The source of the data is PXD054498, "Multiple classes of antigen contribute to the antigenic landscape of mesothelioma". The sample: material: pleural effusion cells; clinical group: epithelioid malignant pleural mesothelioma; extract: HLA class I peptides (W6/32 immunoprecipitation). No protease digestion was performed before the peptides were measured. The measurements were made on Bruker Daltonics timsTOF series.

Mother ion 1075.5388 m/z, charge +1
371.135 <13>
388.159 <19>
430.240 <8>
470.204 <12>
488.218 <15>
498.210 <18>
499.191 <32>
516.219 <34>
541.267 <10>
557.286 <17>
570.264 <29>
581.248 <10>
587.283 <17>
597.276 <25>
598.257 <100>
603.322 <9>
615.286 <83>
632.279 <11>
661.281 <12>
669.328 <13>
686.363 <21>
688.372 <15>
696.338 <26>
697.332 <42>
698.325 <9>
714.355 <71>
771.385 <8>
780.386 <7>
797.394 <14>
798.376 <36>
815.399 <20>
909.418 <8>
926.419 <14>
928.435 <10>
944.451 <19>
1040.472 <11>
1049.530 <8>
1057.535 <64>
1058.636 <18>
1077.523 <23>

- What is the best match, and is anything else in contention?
  QQMQVVTEL
Confidence: 0.99
Could also be: none found

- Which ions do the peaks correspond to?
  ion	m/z
y6+	688.37
b3+	388.16
b4+	516.22
b5+	615.29
b6+	714.36
b7+	815.40
b8+	944.45
b4-H2O+	498.21
b4-NH3+	499.19
b5-H2O+	597.28
b5-NH3+	598.26
b6-H2O+	696.34
b6-NH3+	697.33
b7-H2O+	797.39
b7-NH3+	798.38
b8-H2O+	926.42
a4+	488.22
a5+	587.28
a6+	686.36
parent-H2O+	1057.54
b6-NH3+ isotope	698.33

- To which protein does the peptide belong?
  Homeobox protein PKNOX1 (PKNOX1, P55347), residues 16 to 24.

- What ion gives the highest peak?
  The peak at m/z 598.257 belongs to b5-NH3+, i.e. the first 5 residues (QQMQV), charge 1+ after loss of ammonia.